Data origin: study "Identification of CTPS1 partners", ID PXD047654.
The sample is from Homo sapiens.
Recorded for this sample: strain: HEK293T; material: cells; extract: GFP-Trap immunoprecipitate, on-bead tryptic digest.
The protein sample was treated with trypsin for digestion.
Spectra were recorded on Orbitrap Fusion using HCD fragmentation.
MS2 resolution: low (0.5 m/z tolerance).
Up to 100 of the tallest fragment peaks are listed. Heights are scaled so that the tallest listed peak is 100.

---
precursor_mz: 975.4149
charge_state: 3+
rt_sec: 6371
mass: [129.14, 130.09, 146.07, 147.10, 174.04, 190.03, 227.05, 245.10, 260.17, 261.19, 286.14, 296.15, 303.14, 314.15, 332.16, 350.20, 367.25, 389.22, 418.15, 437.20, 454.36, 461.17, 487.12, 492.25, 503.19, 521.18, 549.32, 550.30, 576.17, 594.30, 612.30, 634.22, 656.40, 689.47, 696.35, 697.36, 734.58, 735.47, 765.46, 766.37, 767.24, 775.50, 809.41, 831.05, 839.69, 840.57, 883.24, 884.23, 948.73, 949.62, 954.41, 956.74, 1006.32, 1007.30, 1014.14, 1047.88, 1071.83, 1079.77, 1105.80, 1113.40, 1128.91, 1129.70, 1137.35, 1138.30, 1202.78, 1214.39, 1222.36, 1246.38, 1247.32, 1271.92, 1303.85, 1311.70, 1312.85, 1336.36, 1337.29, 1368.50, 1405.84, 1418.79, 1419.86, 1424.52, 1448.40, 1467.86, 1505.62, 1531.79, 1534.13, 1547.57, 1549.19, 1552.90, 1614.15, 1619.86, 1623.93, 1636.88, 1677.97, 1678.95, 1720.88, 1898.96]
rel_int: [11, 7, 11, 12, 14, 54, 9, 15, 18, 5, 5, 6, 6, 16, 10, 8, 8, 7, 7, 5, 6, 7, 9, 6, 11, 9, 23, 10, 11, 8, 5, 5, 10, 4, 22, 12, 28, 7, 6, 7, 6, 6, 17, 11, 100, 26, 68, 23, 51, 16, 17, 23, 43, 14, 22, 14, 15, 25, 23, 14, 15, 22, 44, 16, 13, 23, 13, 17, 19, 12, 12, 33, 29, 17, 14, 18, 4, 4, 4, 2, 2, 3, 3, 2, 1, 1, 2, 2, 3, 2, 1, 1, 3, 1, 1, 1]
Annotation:
y1-H2O 129.14
y1 147.10
b1 190.03
y2 260.17
y3 389.22
y4 492.25
b4-H2O 503.19
b4 521.18
y5 549.32
y5 isotope 550.30
b5-H2O 634.22
y11++ 656.40
y6 696.35
y6 isotope 697.36
y12++ 734.58
b6 767.24
y7 809.41
y14++ 839.69
y15++ 883.24
y16++ 948.73
y8-H2O 954.41
y17++ 1006.32
y18++ 1079.77
y19++ 1137.35
y20++ 1202.78
y21++ 1246.38
b10 1247.32
y22++ 1303.85
y11 1311.70
y11 isotope 1312.85
y23++ 1368.50
y12 1467.86
y14 1677.97
y14 isotope 1678.95
Proposed peptide: (ac)-M(ox)EDSMDM(ox)DMSPLRPQNYLFGCELK [0.35] / (ac)-M(ox)EDSMDMDM(ox)SPLRPQNYLFGCELK [0.35] / (ac)-MEDSM(ox)DMDM(ox)SPLRPQNYLFGCELK [0.15] / (ac)-MEDSM(ox)DM(ox)DMSPLRPQNYLFGCELK [0.10]
Same sequence; the site is what is uncertain.
Protein's organism: Homo sapiens